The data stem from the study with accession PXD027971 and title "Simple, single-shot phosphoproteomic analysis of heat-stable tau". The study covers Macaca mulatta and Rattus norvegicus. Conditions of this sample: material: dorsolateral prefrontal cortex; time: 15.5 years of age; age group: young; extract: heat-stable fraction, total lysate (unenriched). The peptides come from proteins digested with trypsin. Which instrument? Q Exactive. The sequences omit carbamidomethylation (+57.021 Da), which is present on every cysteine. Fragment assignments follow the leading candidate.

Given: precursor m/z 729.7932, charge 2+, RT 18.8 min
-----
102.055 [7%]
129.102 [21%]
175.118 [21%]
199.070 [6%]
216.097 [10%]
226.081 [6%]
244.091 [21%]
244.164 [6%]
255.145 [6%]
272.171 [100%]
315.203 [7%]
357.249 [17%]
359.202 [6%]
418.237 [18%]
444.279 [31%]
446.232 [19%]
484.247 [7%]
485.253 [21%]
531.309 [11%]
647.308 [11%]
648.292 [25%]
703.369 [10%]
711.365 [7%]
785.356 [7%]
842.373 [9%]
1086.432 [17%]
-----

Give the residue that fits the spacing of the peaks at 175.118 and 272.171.
Spacing 97.053 -> proline (P), residue mass 97.053.

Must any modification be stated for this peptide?
Yes, the following: deamidation on N9.

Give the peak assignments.
y1 +R = 175.12 | y2 +P = 272.17 | y3 +S = 359.20 | y4 +S = 446.23 | y6 +SN(+0.98) = 648.29 | y7 +H = 785.36 | y8 +G = 842.37 | y10 +DE = 1086.43 | b2 +NE = 244.09 | y2-NH3 = 255.15 | b2-H2O = 226.08 | a2 = 216.10 | E immonium = 102.06

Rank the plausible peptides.
NEEDEGHSN(+0.98)SSPR - very high

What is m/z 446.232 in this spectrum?
m/z 446.232: y4, the last 4 residues (SSPR), charge 1+.